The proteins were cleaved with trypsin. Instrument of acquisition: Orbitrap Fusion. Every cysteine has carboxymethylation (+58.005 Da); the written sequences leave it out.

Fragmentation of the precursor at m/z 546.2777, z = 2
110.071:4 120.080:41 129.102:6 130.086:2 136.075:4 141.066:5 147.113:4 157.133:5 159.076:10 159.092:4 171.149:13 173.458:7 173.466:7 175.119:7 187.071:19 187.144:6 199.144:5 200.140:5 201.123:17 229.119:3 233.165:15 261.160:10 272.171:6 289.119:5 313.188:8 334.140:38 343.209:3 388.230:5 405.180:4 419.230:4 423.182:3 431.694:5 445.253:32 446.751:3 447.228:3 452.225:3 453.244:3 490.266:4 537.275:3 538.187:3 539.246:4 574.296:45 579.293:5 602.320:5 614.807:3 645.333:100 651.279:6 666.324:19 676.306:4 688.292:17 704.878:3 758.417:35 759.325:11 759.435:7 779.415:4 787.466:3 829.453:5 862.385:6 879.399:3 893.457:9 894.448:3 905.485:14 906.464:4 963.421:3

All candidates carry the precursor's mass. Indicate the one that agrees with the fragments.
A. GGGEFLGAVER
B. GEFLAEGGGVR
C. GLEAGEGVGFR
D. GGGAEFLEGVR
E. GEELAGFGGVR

B fits best.

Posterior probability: 99%
Peak annotations: 120.08 [imm. F]; 159.08 [a2]; 175.12 [y1]; 187.07 [b2]; 233.17 [FL-CO internal]; 261.16 [FL internal]; 334.14 [b3]; 388.23 [y4]; 419.23 [a4]; 445.25 [y5]; 447.23 [b4]; 453.24 [y9²⁺]; 537.28 [prec-H2O²⁺]; 574.30 [y6]; 645.33 [y7]; 758.42 [y8]; 905.49 [y9]